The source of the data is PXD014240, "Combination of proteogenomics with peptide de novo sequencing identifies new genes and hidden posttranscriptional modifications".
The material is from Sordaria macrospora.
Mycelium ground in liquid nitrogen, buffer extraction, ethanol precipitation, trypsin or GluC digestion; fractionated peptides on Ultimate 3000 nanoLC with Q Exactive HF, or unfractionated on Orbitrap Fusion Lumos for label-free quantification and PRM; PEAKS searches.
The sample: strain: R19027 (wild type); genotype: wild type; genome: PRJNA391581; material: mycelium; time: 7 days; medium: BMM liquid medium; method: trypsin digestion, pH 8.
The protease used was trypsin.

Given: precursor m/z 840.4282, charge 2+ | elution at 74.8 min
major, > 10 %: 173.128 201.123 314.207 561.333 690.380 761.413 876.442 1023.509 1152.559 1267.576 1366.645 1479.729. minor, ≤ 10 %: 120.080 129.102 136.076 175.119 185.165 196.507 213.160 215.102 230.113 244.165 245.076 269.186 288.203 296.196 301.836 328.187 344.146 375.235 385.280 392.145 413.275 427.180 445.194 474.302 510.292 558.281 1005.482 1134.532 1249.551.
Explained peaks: 175.119 -> y1, 288.203 -> y2, 375.235 -> y3, 474.302 -> y4, 561.333 -> y5, 690.380 -> y6, 761.413 -> y7, 876.442 -> y8, 1023.509 -> y9, 1152.559 -> y10, 1267.576 -> y11, 1366.645 -> y12, 1479.729 -> y13, 201.123 -> b2, 314.207 -> b3, 413.275 -> b4, 1134.532 -> y10-18, 296.196 -> b3-18, 510.292 -> b5-18, 173.128 -> a2, 385.280 -> a4, 185.165 -> LV-28 internal, 213.160 -> LV internal, 215.102 -> VD internal, 245.076 -> DE internal, 328.187 -> LVD internal, 344.146 -> VDE internal, 392.145 -> DEF internal, 120.080 -> imm(F)
Candidates:
1) SLLVDEFDAESVSLR | 99%
Modifications: none
Monoisotopic mass: 1678.8414 Da
Precursor mass error: +0.3 ppm
Share of listed intensity explained: 95%
Protein: Uncharacterized protein (SMACR_03665, A0A8S8ZZV3)
Location: 929-943
Stretches of unproven order: S1-L2